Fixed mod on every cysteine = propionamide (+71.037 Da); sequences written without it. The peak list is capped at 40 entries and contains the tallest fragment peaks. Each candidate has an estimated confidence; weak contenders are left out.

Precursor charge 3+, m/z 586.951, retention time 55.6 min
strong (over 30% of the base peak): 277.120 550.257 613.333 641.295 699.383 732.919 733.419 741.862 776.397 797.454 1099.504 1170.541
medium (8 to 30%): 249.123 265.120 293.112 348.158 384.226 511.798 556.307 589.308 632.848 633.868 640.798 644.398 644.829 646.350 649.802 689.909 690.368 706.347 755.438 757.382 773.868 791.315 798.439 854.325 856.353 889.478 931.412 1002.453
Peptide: FEALQAPACHENMVK (confidence 99%)
PTMs: only the fixed ones
Molecular formula: C76H119N21O23S2
Calculated monoisotopic mass: 1757.8229 Da
Protein match: AP-2 complex subunit alpha-1 (AP2A1, O95782)
Residues the ladder does not order: F1-E2, C9-K15
Explained peaks:
249.12,a2
277.12,b2
348.16,b3
384.23,int. ALQA
550.26,y9 2+
589.31,b5
640.80,y11-H2O 2+
641.30,y11-NH3 2+
649.80,y11 2+
706.35,y12 2+
741.86,y13 2+
757.38,b7
931.41,y7
1099.50,y9
1170.54,y10

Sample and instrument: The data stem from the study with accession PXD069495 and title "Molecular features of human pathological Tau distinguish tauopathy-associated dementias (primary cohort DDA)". The specimen is from Homo sapiens. Sample details: material: cerebral cortex; clinical group: Alzheimer disease; extract: sarkosyl-insoluble fraction. Peptides were generated by digestion with trypsin. The measurements were made on timsTOF Pro.